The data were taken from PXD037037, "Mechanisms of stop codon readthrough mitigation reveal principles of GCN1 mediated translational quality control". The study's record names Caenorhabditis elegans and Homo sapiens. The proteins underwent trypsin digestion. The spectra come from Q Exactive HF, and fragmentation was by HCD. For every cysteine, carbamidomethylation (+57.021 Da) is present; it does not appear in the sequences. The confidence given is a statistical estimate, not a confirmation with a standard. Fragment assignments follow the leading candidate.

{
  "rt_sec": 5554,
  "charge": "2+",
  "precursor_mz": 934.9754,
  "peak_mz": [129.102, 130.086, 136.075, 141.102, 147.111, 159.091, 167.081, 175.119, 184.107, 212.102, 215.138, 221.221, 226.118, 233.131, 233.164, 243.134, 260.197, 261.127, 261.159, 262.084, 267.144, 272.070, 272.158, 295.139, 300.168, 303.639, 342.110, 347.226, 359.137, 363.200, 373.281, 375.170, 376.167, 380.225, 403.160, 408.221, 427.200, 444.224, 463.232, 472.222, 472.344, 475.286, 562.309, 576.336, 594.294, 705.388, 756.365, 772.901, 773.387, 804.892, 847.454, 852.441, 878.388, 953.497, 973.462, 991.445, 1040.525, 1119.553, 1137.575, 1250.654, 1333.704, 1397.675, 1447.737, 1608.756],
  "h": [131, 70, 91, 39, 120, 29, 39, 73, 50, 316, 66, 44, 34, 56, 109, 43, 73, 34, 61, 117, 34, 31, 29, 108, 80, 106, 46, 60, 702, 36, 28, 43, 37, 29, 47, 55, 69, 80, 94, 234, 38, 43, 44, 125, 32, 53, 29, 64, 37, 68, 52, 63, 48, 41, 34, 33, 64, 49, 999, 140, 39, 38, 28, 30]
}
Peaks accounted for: 147.111: y1 +K, 260.197: y2 +L, 347.226: y3 +S, 475.286: y4 +Q, 576.336: y5 +T, 705.388: y6 +E, 852.441: y7 +F, 953.497: y8 +T, 1040.525: y9 +S, 1137.575: y10 +P, 1250.654: y11 +L, 1397.675: y12 +M(+15.99), 756.365: y13^2 +N, 804.892: y14^2 +P, 261.159: b2 +LF, 129.102: y1-H2O, 130.086: y1-NH3, 1119.553: y10-H2O, 1333.704: y12-CH4SO, 1447.737: y13-CH4SO, 772.901: y14-CH4SO^2, 233.164: a2, 359.137: PNM(+15.99) internal, 375.170: NM(+15.99)L internal, 472.222: PNM(+15.99)L internal
Possible sequences:
1. LFPNM(+15.99)LPSTFETQSLK [0.99]
PTMs: oxidation on M5; Precursor mass error: -1.5 ppm; Intensity explained: 60%; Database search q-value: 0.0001; Protein: Mitochondrial proton/calcium exchanger protein (LETM1, O95202); Location: 231-246